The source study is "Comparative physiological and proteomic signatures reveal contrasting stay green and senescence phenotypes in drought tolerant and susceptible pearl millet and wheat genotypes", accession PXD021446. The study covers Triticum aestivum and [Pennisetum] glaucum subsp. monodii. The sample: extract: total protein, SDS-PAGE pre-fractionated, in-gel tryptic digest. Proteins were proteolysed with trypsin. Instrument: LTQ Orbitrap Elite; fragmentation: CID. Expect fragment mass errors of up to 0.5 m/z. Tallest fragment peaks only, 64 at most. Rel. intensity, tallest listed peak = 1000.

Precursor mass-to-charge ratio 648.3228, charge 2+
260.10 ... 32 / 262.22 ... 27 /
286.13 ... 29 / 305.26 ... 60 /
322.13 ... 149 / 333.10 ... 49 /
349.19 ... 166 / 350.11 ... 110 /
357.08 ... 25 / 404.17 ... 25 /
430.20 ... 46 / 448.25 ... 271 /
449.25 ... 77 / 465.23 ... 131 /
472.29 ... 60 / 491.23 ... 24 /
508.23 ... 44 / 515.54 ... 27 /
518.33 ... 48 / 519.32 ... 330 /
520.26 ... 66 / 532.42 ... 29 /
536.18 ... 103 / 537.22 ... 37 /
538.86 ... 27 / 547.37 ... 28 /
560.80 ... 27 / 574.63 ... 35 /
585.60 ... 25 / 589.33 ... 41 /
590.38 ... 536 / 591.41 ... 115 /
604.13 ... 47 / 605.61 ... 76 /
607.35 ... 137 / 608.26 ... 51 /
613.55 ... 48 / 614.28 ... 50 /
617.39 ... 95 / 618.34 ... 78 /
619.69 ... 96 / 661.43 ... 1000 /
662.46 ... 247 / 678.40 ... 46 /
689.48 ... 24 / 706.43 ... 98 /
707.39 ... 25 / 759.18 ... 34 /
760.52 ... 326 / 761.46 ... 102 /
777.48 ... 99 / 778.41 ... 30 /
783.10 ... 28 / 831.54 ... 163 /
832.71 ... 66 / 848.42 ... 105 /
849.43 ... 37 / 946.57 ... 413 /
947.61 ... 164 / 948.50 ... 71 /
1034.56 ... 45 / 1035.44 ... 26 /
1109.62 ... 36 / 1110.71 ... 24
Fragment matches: y2 (262.22), a2 (322.13), y3 (349.19), y4-H2O (430.20), y4 (448.25), y4 isotope (449.25), b3 (465.23), a4 (508.23), b4-H2O (518.33), y5 (519.32), y5 isotope (520.26), b4 (536.18), b4 isotope (537.22), y6 (590.38), y6 isotope (591.41), a5 (607.35), b5-H2O (617.39), y7 (661.43), y7 isotope (662.46), a6 (678.40), b6 (706.43), b6 isotope (707.39), y8 (760.52), y8 isotope (761.46), b7 (777.48), b7 isotope (778.41), y9 (831.54), y9 isotope (832.71), b8 (848.42), b8 isotope (849.43), y10 (946.57), b10 (1034.56), b10 isotope (1035.44), y11 (1109.62), y11 isotope (1110.71)
Match: WYDAVAAAVSSR
Confidence: 0.99
PTMs: none | Elemental formula: C58H86N16O18 | Precursor mass error: +0.3 ppm | Matched intensity: 79% | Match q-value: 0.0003 | Protein match: Translation elongation factor EF1B beta/delta subunit guanine nucleotide exchange domain-containing protein (CFC21_022002, A0A9R1EB34) | Location: 57-68 | Measured neutral mass: 1294.631 Da | Order not fixed by the main ion series: S11-R12